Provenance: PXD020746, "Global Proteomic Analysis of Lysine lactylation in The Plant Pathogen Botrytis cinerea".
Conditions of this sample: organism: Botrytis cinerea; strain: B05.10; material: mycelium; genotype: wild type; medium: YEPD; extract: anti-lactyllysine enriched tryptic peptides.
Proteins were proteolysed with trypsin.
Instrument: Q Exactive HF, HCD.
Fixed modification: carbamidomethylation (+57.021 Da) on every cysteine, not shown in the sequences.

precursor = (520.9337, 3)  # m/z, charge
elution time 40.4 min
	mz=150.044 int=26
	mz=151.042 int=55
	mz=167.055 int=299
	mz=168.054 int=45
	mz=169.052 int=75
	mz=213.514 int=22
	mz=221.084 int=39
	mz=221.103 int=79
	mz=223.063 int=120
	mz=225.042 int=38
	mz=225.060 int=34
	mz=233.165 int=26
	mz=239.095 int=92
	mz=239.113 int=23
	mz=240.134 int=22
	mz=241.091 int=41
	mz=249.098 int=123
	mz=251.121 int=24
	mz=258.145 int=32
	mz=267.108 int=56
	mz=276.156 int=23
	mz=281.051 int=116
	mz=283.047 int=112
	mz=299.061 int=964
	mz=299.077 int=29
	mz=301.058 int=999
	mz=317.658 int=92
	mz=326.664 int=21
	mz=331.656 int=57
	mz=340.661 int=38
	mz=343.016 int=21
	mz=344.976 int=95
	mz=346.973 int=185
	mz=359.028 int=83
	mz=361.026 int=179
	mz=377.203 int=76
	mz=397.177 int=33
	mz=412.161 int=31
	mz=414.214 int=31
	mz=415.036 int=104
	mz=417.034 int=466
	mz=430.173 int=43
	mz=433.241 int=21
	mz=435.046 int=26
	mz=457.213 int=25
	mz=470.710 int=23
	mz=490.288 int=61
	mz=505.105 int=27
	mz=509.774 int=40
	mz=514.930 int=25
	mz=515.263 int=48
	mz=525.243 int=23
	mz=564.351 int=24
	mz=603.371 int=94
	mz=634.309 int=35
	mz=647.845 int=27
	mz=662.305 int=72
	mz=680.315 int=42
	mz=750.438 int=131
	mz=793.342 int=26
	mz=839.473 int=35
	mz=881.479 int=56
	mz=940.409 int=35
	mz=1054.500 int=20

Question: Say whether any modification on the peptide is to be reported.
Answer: No modification to report.

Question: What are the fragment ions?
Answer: y_2 +EK (276.156), y_3 +T (377.203), y_4 +L (490.288), y_5 +L (603.371), y_6 +F (750.438), y_7 +M (881.479), y_8++ +H (509.774), y_10++ +YL (647.845), b_2 +EH (267.108), b_3 +Y (430.173), b_5 +LH (680.315), b_5++ (340.661), y_2-H2O (258.145), b_2-H2O (249.098), b_3-H2O (412.161), b_4-H2O (525.243), b_5-H2O (662.305), b_5-H2O++ (331.656), b_6-H2O (793.342), b_6-H2O++ (397.177), b_7-H2O (940.409), b_7-H2O++ (470.710), a_2 (239.113), precursor-H2O+++ (514.930), precursor-NH3+++ (515.263), HYL internal (414.214)

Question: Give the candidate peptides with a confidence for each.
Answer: EHYLHMFLLTEK, probability 99%

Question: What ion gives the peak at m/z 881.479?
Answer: The peak at m/z 881.479 comes from y_7, that is, the last 7 residues (MFLLTEK), charge 1+.